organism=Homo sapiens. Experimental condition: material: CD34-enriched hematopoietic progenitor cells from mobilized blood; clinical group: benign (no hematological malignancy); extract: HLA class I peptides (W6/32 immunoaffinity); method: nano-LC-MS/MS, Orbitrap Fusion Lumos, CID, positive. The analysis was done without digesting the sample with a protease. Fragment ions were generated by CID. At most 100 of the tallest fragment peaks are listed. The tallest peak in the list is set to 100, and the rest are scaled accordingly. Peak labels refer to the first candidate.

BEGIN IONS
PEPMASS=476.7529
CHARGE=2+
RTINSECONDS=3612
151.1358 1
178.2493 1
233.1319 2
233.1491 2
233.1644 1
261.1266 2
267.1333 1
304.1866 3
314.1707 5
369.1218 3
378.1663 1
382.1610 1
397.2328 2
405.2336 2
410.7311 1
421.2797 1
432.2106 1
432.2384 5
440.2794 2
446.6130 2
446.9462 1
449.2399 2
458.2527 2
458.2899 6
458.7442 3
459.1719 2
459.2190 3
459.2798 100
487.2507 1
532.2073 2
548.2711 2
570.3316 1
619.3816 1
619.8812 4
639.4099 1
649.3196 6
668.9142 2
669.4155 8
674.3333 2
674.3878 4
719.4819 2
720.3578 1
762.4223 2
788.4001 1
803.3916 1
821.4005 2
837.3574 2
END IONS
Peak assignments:
233.1491	y2
304.1866	y3
405.2336	y4
548.2711	b5
649.3196	b6
720.3578	b7
821.4005	b8
674.3333	y7-H2O
459.2190	b4-H2O
803.3916	b8-H2O
233.1644	a2
Possible peptides:
1) FLSEATATL (good)
Formula: C43H69N9O15
Bond coverage: 4 of 8
Taxon: Homo sapiens
Neutral mass: 951.491 Da